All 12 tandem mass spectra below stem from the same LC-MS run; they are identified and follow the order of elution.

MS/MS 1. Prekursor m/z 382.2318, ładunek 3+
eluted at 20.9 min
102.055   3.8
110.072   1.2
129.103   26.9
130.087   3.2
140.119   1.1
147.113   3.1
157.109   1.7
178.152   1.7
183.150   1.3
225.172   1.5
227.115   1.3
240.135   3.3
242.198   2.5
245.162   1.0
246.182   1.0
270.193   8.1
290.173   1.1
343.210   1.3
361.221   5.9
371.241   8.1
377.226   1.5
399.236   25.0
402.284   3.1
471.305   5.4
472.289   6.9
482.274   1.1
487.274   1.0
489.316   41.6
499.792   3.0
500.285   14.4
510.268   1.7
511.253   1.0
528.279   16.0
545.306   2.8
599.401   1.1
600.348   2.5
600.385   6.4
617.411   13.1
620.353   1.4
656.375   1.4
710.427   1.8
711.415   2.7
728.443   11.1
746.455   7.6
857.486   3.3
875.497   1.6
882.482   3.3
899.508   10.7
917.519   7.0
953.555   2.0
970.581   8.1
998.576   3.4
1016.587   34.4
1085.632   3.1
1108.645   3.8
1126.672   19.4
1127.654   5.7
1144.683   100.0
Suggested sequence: RLEEKSRVK (prob. 0.99)
Matched peaks:
102.055: imm E
129.103: y1-H2O
130.087: y1-NH3
147.113: y1
242.198: a2
245.162: y4 2+
246.182: y2
270.193: b2
343.210: SRV internal
371.241: a3
399.236: b3
402.284: y3
471.305: y4-H2O
472.289: y4-NH3
489.316: y4
499.792: b8 2+
500.285: a4
510.268: b4-H2O
511.253: b4-NH3
528.279: b4
599.401: y5-H2O
600.385: y5-NH3
617.411: y5
656.375: b5
728.443: y6-H2O
746.455: y6
857.486: y7-H2O
875.497: y7
882.482: b7-NH3
899.508: b7
970.581: a8
998.576: b8
1144.683: precursor

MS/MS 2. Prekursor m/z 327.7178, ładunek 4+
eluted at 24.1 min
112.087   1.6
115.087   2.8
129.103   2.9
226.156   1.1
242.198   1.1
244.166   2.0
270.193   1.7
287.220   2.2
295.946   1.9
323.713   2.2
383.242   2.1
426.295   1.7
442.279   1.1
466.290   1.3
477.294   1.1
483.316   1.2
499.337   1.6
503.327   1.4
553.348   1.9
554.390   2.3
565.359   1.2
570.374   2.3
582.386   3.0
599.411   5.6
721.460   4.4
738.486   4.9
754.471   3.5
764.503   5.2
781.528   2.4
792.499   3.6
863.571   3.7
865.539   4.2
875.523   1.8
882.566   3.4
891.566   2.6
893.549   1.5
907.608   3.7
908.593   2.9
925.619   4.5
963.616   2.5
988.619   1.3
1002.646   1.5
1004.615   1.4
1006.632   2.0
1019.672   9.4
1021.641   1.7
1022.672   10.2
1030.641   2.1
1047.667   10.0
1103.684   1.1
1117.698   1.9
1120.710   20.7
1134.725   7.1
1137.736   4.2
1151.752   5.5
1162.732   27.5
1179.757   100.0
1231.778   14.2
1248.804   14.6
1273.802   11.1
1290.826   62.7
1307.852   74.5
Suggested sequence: RLRGVRAVRPK (prob. 0.90)
Matched peaks:
112.087: imm R-NH3
129.103: y1-H2O
226.156: y2-H2O
242.198: a2
244.166: y2
270.193: b2
383.242: y3-NH3
426.295: b3
466.290: b4-NH3
483.316: b4
499.337: y4
553.348: y5-NH3
554.390: a5
565.359: b5-NH3
570.374: y5
582.386: b5
721.460: b6-NH3
738.486: b6
792.499: b7-NH3
865.539: y8-NH3
882.566: y8
891.566: b8-NH3
908.593: b8
1021.641: y9-NH3
1047.667: b9-NH3
1134.725: y10-NH3
1151.752: y10
1307.852: precursor

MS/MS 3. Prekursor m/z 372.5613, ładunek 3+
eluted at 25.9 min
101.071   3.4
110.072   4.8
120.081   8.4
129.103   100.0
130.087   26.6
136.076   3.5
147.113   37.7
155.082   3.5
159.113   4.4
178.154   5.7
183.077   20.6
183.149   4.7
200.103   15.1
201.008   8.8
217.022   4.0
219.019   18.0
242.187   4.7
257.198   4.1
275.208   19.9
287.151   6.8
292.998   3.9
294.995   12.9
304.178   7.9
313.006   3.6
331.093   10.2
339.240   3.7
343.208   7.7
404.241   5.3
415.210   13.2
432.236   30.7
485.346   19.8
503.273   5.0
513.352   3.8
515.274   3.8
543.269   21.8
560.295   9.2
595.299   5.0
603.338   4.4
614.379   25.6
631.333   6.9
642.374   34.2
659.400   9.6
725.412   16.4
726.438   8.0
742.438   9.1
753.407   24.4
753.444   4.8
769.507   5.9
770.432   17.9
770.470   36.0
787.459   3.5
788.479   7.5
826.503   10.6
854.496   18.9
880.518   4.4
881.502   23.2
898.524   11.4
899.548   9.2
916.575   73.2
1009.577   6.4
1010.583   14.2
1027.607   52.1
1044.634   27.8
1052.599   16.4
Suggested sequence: AQFRQPLKK (prob. 0.99)
Matched peaks:
101.071: imm Q
120.081: imm F
129.103: y1-H2O
130.087: y1-NH3
147.113: y1
183.077: b2-NH3
200.103: b2
257.198: y2-H2O
275.208: y2
339.240: PLK internal
432.236: QFR internal
485.346: y4
503.273: b4
560.295: QFRQ internal
603.338: a5
631.333: b5
769.507: y6
899.548: y7-NH3
916.575: y7
1027.607: y8-NH3
1044.634: y8

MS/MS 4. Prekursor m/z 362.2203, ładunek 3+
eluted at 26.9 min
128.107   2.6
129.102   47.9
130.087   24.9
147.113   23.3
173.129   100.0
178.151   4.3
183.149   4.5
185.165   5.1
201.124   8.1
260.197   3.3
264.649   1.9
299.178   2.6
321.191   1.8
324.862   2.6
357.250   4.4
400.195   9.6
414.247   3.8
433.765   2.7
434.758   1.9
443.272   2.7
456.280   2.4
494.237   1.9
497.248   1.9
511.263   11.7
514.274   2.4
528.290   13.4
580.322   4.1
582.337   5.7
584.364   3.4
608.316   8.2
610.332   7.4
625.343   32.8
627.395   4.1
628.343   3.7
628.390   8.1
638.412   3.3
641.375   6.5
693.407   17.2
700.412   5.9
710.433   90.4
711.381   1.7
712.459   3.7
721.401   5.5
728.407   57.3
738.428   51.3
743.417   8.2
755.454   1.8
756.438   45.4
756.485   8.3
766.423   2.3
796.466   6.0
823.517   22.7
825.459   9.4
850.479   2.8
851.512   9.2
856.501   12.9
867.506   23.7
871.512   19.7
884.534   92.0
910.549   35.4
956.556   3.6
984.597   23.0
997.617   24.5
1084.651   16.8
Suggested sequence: SLKERNPLK (prob. 0.99)
Matched peaks:
129.102: y1-H2O
130.087: y1-NH3
147.113: y1
173.129: a2
201.124: b2
260.197: y2
357.250: y3
400.195: ERN internal
414.247: KER internal
433.765: y7-H2O 2+
497.248: ERNP internal
528.290: KERN internal
627.395: y5
700.412: a6
711.381: b6-NH3
728.407: b6
738.428: y6-H2O
756.438: y6
825.459: b7
867.506: y7-NH3
884.534: y7
997.617: y8
1084.651: precursor

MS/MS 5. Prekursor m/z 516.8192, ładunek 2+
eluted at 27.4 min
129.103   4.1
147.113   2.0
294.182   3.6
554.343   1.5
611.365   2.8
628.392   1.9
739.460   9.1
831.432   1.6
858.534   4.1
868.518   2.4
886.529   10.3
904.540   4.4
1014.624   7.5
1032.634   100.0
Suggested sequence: RIGQVGKFK (prob. 0.99)
Matched peaks:
129.103: y1-H2O
147.113: y1
294.182: y2
554.343: b5
611.365: b6
739.460: b7
858.534: a8
868.518: b8-H2O
886.529: b8
1032.634: precursor

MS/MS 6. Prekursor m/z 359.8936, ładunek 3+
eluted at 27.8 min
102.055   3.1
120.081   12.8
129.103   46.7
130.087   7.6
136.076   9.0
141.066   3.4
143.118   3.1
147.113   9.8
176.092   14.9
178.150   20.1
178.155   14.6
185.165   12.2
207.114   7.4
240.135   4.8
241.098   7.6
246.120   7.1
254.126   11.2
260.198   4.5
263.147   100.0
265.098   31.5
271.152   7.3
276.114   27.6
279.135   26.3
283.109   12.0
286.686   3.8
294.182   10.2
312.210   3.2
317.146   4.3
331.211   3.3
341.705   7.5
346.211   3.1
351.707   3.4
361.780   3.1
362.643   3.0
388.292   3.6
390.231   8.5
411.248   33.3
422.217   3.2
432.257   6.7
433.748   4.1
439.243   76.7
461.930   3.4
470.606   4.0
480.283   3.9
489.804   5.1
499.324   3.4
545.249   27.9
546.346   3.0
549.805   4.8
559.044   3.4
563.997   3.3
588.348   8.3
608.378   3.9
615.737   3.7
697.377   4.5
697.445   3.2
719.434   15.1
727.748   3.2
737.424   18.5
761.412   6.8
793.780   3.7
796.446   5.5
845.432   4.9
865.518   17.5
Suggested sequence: VIKEKSVFK (prob. 0.90)
Matched peaks:
102.055: imm E
120.081: imm F
129.103: y1-H2O
130.087: y1-NH3
147.113: y1
185.165: a2
294.182: y2
480.283: y4
489.804: y8 2+
608.378: y5
737.424: y6
865.518: y7

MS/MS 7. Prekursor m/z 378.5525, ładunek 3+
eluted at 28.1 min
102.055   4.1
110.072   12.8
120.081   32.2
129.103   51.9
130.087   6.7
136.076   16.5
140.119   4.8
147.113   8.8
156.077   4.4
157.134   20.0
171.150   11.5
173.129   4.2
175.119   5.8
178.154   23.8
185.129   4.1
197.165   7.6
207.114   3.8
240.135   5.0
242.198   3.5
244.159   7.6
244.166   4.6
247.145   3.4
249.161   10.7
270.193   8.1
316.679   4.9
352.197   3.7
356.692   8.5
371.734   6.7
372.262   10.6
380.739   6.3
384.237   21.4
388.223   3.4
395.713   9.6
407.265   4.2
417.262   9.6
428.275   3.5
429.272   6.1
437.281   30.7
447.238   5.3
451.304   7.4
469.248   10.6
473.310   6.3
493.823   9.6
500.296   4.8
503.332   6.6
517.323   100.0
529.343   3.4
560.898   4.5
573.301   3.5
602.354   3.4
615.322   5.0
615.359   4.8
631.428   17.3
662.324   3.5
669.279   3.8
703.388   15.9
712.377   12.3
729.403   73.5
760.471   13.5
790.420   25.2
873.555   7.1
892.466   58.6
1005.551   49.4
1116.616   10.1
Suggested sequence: KLYPDSRVR (prob. 0.99)
Matched peaks:
136.076: imm Y
175.119: y1
316.679: y5 2+
356.692: y6-NH3 2+
388.223: b3-NH3
500.296: y4-NH3
517.323: y4
615.322: y5-NH3
712.377: y6-NH3
729.403: y6
892.466: y7
1005.551: y8

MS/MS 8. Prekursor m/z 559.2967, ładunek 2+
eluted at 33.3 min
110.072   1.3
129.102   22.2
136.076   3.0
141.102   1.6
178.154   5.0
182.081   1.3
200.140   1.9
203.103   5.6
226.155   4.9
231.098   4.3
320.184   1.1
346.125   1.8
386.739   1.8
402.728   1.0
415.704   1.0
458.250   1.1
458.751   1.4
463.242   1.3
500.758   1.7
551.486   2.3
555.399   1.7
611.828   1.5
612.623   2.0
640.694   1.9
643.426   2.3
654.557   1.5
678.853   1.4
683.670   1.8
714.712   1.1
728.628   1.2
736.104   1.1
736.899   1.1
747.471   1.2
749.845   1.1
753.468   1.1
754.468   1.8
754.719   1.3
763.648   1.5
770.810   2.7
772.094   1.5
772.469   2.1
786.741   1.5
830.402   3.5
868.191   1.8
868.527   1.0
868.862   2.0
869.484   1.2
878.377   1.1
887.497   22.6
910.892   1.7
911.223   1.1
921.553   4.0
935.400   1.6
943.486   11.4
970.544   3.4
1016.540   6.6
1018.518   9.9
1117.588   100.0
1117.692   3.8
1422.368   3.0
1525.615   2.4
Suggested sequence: TEDEARKIGV (prob. 0.99)
Matched peaks:
203.103: a2
231.098: b2
346.125: b3
386.739: y7 2+
415.704: b7 2+
463.242: b8-H2O 2+
500.758: b9 2+
643.426: y6
772.469: y7
830.402: b7
869.484: y8-H2O
887.497: y8
943.486: b8
1016.540: y9
1117.588: precursor

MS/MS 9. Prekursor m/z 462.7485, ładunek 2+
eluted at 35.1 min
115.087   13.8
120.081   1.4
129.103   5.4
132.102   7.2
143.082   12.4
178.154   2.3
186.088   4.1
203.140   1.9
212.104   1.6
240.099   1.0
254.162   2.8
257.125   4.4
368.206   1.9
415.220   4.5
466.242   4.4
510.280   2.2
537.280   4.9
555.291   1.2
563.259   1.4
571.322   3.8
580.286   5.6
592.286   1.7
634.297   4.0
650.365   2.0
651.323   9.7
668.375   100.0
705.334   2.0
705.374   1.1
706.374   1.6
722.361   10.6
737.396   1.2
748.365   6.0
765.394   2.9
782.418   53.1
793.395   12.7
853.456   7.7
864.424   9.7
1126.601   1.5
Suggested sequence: AANPRPDAL (prob. 0.99)
Matched peaks:
115.087: a2
132.102: y1
143.082: b2
186.088: AN internal
203.140: y2
212.104: NP internal
240.099: b3-NH3
254.162: PR internal
257.125: b3
368.206: NPR internal
415.220: y4
466.242: PRPD internal
510.280: b5
537.280: PRPDA internal
571.322: y5
650.365: y6-H2O
668.375: y6
705.334: b7-NH3
722.361: b7
765.394: y7-NH3
782.418: y7
793.395: b8
853.456: y8

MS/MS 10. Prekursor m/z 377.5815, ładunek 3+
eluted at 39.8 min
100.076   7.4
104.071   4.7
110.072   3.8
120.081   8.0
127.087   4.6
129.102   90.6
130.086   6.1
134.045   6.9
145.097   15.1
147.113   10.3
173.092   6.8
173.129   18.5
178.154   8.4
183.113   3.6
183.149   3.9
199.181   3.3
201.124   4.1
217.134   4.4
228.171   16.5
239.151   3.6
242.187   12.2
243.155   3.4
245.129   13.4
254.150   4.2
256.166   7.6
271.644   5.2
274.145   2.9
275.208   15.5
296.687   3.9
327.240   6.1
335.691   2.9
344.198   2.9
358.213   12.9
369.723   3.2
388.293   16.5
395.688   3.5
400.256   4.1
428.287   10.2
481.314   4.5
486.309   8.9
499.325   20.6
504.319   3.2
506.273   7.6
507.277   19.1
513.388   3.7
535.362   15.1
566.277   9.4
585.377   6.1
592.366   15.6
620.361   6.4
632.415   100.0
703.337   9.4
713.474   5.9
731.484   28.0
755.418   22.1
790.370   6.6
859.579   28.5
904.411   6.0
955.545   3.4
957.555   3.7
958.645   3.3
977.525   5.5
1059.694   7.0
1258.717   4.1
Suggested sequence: ATVKVPFLKK (prob. 0.99)
Matched peaks:
120.081: imm F
129.102: y1-H2O
130.086: y1-NH3
145.097: a2
147.113: y1
173.092: b2
173.129: TV-CO internal
183.113: TV-H2O internal
201.124: TV internal
217.134: PF-CO internal
228.171: VK internal
242.187: LK internal
245.129: PF internal
254.150: b3-H2O
275.208: y2
327.240: VKV internal
344.198: VPF internal
358.213: PFL internal
388.293: y3
400.256: b4
428.287: TVKV internal
481.314: b5-H2O
486.309: PFLK internal
499.325: b5
535.362: y4
632.415: y5
731.484: y6
859.579: y7
958.645: y8
1059.694: y9

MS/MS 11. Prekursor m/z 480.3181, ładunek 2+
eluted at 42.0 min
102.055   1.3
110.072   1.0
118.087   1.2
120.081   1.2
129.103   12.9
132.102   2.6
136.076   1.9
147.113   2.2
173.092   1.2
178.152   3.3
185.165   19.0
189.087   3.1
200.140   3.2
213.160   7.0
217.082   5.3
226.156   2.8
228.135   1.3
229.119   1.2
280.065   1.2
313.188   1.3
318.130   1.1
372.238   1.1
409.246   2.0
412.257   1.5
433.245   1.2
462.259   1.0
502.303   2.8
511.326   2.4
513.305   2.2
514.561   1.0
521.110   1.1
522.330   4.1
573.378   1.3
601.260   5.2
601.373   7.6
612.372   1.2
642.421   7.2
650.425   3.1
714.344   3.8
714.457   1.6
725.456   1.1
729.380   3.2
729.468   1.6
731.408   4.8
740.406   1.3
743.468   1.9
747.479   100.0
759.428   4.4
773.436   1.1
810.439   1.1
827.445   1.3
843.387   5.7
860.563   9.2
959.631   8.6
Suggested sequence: VLPKLYVK (prob. 0.99)
Matched peaks:
129.103: y1-H2O
136.076: imm Y
147.113: y1
185.165: a2
213.160: b2
226.156: PK internal
409.246: y3
502.303: PKLY internal
522.330: y4
601.373: PKLYV internal
650.425: y5
714.457: b6
747.479: y6
860.563: y7
959.631: precursor

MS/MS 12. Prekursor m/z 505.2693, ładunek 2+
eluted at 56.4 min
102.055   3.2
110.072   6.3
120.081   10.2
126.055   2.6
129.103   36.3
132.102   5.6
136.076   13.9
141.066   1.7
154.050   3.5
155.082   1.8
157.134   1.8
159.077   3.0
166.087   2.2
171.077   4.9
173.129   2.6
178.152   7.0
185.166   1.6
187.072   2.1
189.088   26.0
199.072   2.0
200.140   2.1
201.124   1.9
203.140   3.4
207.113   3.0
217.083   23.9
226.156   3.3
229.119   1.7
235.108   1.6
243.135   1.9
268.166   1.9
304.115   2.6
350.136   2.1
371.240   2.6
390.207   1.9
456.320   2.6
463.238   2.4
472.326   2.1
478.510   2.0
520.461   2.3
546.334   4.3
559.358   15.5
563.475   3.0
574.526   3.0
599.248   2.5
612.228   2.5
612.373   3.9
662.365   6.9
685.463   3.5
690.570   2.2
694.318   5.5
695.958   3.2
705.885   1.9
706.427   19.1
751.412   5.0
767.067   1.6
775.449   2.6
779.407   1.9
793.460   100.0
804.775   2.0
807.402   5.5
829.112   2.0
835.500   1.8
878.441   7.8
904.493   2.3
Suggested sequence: SESFSRIAL (prob. 0.99)
Matched peaks:
102.055: imm E
120.081: imm F
132.102: y1
189.088: a2
199.072: b2-H2O
203.140: y2
207.113: SF-CO internal
217.083: b2
235.108: SF internal
304.115: b3
472.326: y4
559.358: y5
694.318: b6
706.427: y6
775.449: y7-H2O
779.407: a7
793.460: y7
807.402: b7
878.441: b8
904.493: y8-H2O

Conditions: The material is from Homo sapiens. Immunopeptidomics of the human ECN90 beta-cell line, resting or exposed to interferon-alpha, to see how the cytokine changes the HLA class I peptide repertoire. Only interferon-alpha-treated runs are present in this subset, with biological replicates split into odd and even HPLC fractions. Sample details: strain: ECN90 beta-cell line; material: pancreatic beta cells; treatment: interferon-alpha; fraction: even HPLC fractions pool. Protease digestion: not performed. The instrument used was Q Exactive HF.